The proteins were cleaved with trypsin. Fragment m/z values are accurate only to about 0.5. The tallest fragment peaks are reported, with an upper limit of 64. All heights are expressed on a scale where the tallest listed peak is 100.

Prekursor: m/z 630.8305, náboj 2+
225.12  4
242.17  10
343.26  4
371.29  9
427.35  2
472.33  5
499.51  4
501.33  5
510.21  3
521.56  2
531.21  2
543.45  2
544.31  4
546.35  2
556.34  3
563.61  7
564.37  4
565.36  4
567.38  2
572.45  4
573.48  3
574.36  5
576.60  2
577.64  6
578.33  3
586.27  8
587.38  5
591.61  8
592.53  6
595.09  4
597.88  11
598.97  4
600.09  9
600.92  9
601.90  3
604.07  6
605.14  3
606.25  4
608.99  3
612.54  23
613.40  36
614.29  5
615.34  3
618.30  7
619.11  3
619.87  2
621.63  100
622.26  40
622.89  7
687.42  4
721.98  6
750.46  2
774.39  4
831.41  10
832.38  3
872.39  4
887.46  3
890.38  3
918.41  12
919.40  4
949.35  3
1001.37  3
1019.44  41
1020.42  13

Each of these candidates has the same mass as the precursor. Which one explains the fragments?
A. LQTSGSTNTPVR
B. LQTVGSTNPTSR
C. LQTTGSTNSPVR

A: LQTSGSTNTPVR. Looking at matched b and y ions, we get 13 for A, 9 for B and 10 for C.

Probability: 99%
Ions assigned:
ion	m/z
b2-NH3	225.12
b2	242.17
b3	343.26
y3	371.29
y4	472.33
b6-H2O	556.34
y5	586.27
prec-H2O^2	621.63
y6	687.42
y7	774.39
y8	831.41
y8 isotope	832.38
b9-H2O	872.39
b9	890.38
y9	918.41
y9 isotope	919.40
y10	1019.44
y10 isotope	1020.42